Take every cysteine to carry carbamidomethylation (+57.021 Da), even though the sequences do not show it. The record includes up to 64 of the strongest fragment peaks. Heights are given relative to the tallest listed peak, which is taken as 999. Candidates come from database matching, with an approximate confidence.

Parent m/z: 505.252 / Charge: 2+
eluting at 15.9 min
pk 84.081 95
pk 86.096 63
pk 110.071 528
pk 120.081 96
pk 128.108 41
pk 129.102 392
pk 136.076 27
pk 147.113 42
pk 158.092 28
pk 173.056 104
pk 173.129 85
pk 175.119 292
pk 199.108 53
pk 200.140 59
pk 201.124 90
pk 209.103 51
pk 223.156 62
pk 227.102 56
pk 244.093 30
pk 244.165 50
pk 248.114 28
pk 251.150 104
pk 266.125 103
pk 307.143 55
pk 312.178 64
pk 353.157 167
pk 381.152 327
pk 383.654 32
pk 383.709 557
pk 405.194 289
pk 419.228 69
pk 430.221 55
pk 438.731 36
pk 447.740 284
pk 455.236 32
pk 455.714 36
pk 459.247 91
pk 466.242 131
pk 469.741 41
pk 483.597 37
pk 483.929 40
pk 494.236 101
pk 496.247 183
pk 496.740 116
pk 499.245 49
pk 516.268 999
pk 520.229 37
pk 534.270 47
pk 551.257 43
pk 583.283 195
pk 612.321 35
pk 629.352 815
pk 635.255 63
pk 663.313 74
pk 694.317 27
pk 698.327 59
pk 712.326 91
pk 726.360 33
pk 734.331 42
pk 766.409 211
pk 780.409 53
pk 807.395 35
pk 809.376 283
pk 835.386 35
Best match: DGAHLGFHR [99%]
Mods: none; Chemical formula: C44H64N16O12; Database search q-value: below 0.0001; Source protein: Splicing factor SF2 (SF2, S8FCU4); Location: 80-88; Neutral mass: 1008.489 Da; Order not fixed by the main ion series: none
Peak labels:
pk 84.081 95 = n/a
pk 86.096 63 = imm L/I
pk 110.071 528 = imm H
pk 120.081 96 = imm F
pk 128.108 41 = n/a
pk 129.102 392 = n/a
pk 136.076 27 = n/a
pk 147.113 42 = n/a
pk 158.092 28 = y1-NH3
pk 173.056 104 = b2
pk 173.129 85 = n/a
pk 175.119 292 = y1
pk 199.108 53 = n/a
pk 200.140 59 = n/a
pk 201.124 90 = n/a
pk 209.103 51 = int. AH
pk 223.156 62 = int. HL-CO
pk 227.102 56 = n/a
pk 244.093 30 = b3
pk 244.165 50 = n/a
pk 248.114 28 = n/a
pk 251.150 104 = int. HL
pk 266.125 103 = int. GAH
pk 307.143 55 = n/a
pk 312.178 64 = y2
pk 353.157 167 = a4
pk 381.152 327 = b4
pk 383.654 32 = n/a
pk 383.709 557 = y6++
pk 405.194 289 = n/a
pk 419.228 69 = y7++
pk 430.221 55 = n/a
pk 438.731 36 = n/a
pk 447.740 284 = y8++
pk 455.236 32 = n/a
pk 455.714 36 = n/a
pk 459.247 91 = y3
pk 466.242 131 = a5
pk 469.741 41 = n/a
pk 483.597 37 = n/a
pk 483.929 40 = n/a
pk 494.236 101 = b5
pk 496.247 183 = p-H2O++
pk 496.740 116 = p-NH3++
pk 499.245 49 = y4-NH3
pk 516.268 999 = y4
pk 520.229 37 = n/a
pk 534.270 47 = n/a
pk 551.257 43 = b6
pk 583.283 195 = n/a
pk 612.321 35 = y5-NH3
pk 629.352 815 = y5
pk 635.255 63 = n/a
pk 663.313 74 = n/a
pk 694.317 27 = n/a
pk 698.327 59 = b7
pk 712.326 91 = n/a
pk 726.360 33 = n/a
pk 734.331 42 = n/a
pk 766.409 211 = y6
pk 780.409 53 = n/a
pk 807.395 35 = a8
pk 809.376 283 = n/a
pk 835.386 35 = b8

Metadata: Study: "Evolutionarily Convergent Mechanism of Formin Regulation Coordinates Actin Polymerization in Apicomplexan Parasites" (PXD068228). The sample was taken from Toxoplasma gondii ME49. Conditions of this sample: strain: ME49; extract: in-gel tryptic digest. Protease: trypsin. Spectra were acquired on Orbitrap Eclipse.